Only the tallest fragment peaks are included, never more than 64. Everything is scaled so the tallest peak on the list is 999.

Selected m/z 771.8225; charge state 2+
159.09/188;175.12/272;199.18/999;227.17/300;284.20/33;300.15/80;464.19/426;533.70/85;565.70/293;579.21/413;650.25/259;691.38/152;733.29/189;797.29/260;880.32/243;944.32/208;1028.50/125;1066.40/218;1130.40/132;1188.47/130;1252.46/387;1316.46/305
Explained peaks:
  159.09 imm W
  175.12 y1
  199.18 a2
  227.17 b2
  284.20 b3
  300.15 int IGE
  464.19 y3
  533.70 y8-CH4SO++
  565.70 y8++
  579.21 y4
  650.25 y5
  733.29 y6-CH4SO
  797.29 y6
  880.32 y7-CH4SO
  944.32 y7
  1066.40 y8-CH4SO
  1130.40 y8
  1252.46 y10-CH4SO
  1316.46 y10
Likeliest peptide: LIGEWM(ox)M(ox)ADC(cam)ER - high
Molecular formula: C63H99N17O22S3 | Mass error: -0.5 ppm | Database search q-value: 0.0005 | Observed mass: 1541.630 Da | Order taken from the database: C10-E11

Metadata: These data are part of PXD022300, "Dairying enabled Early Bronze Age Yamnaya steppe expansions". Protease used: trypsin. Measured on Q Exactive HF.